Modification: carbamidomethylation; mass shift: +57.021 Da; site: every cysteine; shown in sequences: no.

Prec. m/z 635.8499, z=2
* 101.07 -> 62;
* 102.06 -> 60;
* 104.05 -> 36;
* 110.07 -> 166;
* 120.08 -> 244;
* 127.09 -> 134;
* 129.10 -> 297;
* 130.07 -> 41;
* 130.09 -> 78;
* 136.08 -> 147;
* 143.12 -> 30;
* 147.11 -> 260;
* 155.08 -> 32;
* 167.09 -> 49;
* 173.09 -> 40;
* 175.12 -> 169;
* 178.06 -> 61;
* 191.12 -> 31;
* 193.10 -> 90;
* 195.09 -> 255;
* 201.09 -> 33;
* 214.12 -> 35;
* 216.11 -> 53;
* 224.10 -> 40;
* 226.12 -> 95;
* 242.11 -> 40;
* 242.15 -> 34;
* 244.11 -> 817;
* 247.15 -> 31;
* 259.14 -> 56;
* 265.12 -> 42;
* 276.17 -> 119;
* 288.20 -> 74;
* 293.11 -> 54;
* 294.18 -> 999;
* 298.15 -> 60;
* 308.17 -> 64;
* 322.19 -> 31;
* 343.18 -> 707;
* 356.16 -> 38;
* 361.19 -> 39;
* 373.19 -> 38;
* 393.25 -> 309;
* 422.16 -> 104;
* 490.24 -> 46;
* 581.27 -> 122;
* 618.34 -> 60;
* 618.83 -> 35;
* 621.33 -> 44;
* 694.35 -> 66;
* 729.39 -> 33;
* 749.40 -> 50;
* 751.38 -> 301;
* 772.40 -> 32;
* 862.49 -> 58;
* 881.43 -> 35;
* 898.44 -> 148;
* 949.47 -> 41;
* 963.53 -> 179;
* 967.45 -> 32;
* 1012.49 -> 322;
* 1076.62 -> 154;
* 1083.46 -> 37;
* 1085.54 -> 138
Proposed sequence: GHLTLQMTTLR
Confidence in the match: almost certain, 99%
Next best: none found
PTMs: none
Molecular formula: C54H95N17O16S
Precursor mass error: -0.9 ppm
Share of listed intensity explained: 17%
Cleavages seen: 7 of 10
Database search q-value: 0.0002
Taxon: Enterobacter cloacae
Precursor neutral mass: 1269.685 Da
Peak annotations: 101.07 -> imm. Q; 104.05 -> imm. M; 110.07 -> imm. H; 167.09 -> a2; 175.12 -> y1; 195.09 -> b2; 288.20 -> y2; 308.17 -> b3; 621.33 -> y5; 749.40 -> y6; 862.49 -> y7; 963.53 -> y8; 1076.62 -> y9

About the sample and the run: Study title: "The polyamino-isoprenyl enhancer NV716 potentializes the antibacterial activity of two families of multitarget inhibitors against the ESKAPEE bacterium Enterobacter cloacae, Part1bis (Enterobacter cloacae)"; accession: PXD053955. Sample source (organism): Enterobacter cloacae. The sample: strain: ATCC 23355; material: cell lysate; extract: streptavidin enrichment of click-labelled proteins. Proteolysis was carried out with trypsin. Spectrometer: Q Exactive Plus. Fragment m/z values are singly charged equivalents where a charge could be assigned, and as recorded otherwise.